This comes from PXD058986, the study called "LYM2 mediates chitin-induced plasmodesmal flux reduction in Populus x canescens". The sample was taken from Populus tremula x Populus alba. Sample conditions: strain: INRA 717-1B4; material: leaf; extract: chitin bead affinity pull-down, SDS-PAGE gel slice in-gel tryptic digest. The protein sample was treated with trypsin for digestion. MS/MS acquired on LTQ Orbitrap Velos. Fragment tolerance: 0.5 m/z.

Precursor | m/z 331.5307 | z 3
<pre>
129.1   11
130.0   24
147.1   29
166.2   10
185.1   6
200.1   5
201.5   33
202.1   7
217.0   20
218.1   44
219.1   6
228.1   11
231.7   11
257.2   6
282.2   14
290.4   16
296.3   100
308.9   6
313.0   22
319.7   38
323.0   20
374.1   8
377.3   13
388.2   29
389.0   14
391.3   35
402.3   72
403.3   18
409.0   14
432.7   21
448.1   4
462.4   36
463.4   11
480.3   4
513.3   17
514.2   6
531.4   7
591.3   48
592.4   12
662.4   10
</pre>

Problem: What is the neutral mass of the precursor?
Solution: Taking the proton mass 1.00728 off the m/z and then multiplying by 3 gives 991.570 Da.

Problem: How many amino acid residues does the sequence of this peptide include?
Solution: The peptide has 9 residues.

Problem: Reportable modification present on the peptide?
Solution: Modifications to report: none.

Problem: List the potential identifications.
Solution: KVYAEALAK [secure]

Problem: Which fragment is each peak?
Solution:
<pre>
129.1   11 y1-H2O
130.0   24 ?
147.1   29 y1
166.2   10 y3²⁺
185.1   6 ?
200.1   5 ?
201.5   33 y4²⁺
202.1   7 ?
217.0   20 ?
218.1   44 y2
219.1   6 ?
228.1   11 b2
231.7   11 b4²⁺
257.2   6 y5-H2O²⁺
282.2   14 ?
290.4   16 ?
296.3   100 b5²⁺
308.9   6 ?
313.0   22 ?
319.7   38 ?
323.0   20 ?
374.1   8 ?
377.3   13 ?
388.2   29 b7²⁺
389.0   14 ?
391.3   35 b3
402.3   72 y4
403.3   18 y4+i
409.0   14 ?
432.7   21 y8²⁺
448.1   4 ?
462.4   36 b4
463.4   11 b4+i
480.3   4 ?
513.3   17 ?
514.2   6 ?
531.4   7 y5
591.3   48 b5
592.4   12 b5+i
662.4   10 b6
</pre>

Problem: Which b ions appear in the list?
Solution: b2, b3, b4, b5, b6 and b7.

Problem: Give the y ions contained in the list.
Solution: y1, y2, y3, y4, y5 and y8.